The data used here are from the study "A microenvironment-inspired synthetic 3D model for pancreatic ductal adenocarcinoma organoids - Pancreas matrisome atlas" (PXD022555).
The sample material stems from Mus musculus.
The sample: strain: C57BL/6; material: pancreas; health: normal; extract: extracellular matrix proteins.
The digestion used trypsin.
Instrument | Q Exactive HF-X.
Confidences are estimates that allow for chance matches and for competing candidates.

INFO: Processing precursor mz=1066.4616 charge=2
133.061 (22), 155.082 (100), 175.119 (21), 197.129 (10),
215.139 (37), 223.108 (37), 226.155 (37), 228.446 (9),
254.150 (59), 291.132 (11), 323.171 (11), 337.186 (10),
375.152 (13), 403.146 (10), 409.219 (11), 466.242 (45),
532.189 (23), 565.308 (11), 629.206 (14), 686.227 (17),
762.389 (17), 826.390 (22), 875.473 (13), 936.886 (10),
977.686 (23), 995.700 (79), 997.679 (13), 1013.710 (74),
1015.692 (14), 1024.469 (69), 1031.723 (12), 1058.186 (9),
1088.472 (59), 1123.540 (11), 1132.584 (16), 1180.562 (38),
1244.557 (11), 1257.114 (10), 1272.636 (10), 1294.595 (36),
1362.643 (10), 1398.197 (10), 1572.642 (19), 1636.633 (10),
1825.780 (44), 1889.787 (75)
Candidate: EIPGVC(mmts)ENGVC(mmts)INM(ox)VGSFR
Estimated confidence: 98%
Also possible: none found
PTMs: methylthio (MMTS) blocking on C6, methylthio (MMTS) blocking on C11 and oxidation on M14 | Precursor mass error: +2.7 ppm | Explained intensity: 50% | Bond coverage: 9 of 18 | Taxon: Mus musculus | Neutral mass: 2130.909 Da | Order not fixed by the main ion series: E1-I2, P3-V5, C6-N8, G9-V10, C11-I12, N13-M14, S17-F18
Annotated peaks:
175.119	y1
409.219	y3
466.242	y4
565.308	y5
826.390	y7
1088.472	y9
1244.557	y11
1636.633	y14
1889.787	y17
762.389	y7-CH4SO
875.473	y8-CH4SO
1024.469	y9-CH4SO
1123.540	y10-CH4SO
1180.562	y11-CH4SO
1572.642	y14-CH4SO
1825.780	y17-CH4SO
936.886	y17-NH3 2+
215.139	a2
254.150	internal PGV
403.146	internal PGVC(mmts)
532.189	internal PGVC(mmts)E